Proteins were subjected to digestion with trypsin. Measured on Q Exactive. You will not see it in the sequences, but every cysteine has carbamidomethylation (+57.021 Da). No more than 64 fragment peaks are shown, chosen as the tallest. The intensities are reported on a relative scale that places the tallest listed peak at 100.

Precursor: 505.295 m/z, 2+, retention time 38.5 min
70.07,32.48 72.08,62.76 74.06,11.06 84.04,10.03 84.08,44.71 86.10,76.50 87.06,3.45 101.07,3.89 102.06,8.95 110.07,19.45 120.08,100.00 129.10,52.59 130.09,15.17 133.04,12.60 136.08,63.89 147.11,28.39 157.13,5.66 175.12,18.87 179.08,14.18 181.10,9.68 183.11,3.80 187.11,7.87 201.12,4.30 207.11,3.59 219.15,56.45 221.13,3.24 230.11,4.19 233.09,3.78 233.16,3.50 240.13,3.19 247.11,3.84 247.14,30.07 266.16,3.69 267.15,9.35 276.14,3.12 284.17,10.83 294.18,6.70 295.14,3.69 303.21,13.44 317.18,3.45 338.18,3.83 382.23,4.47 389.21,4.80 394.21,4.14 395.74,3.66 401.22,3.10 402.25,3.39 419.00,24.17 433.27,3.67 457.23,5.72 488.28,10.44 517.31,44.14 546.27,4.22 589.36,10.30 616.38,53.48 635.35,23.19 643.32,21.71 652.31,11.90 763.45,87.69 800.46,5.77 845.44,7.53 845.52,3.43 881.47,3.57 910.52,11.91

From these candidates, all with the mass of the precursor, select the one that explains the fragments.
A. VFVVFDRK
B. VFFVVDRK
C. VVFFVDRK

Select B (VFFVVDRK). Matches among the b and y ions: 6 for A, 9 for B and 4 for C.

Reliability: 99%
Peak labels: {"Imm-V": 72.08, "Imm-K-NH3": 84.08, "Imm-F": 120.08, "y1-H2O": 129.10, "y1-NH3": 130.09, "y1": 147.11, "a2": 219.15, "b2": 247.14, "internal FF-CO": 267.15, "internal FF": 295.14, "y2": 303.21, "y6²⁺": 382.23, "b3": 394.21, "y3-NH3": 401.22, "y4": 517.31, "y5": 616.38, "y6": 763.45, "y7": 910.52}